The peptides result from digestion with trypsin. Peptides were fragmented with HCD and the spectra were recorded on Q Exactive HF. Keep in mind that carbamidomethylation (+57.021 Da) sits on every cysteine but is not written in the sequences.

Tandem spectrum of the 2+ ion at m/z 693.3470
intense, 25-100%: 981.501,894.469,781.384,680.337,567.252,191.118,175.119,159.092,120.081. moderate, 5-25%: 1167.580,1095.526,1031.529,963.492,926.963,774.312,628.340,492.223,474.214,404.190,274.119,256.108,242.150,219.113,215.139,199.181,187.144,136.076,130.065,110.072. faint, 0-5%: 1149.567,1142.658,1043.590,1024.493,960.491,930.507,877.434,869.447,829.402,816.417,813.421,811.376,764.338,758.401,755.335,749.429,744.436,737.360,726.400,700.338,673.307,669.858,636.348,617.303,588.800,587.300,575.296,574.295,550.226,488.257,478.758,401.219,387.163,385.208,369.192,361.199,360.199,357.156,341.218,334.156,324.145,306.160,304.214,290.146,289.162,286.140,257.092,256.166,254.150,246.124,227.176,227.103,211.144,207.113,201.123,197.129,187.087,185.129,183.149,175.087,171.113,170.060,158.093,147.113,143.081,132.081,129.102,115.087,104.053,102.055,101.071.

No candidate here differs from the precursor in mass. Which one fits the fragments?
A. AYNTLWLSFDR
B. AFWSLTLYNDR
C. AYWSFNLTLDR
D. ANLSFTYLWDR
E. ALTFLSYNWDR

Option B.

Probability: 99%
Fragment annotation: 175.119 y1 +R, 290.146 y2 +D, 404.190 y3 +N, 567.252 y4 +Y, 680.337 y5 +L, 781.384 y6 +T, 894.469 y7 +L, 981.501 y8 +S, 1167.580 y9 +W, 219.113 b2 +AF, 492.223 b4 +WS, 158.093 y1-NH3, 387.163 y3-NH3, 550.226 y4-NH3, 877.434 y7-NH3, 963.492 y8-H2O, 1149.567 y9-H2O, 474.214 b4-H2O, 587.300 b5-H2O, 191.118 a2, 187.144 int(LT-CO), 197.129 int(LT-H2O), 201.123 int(SL), 215.139 int(LT), 246.124 int(WS-CO), 256.108 int(WS-H2O), 274.119 int(WS), 306.160 int(FW-CO), 334.156 int(FW), 120.081 imm F, 136.076 imm Y, 159.092 imm W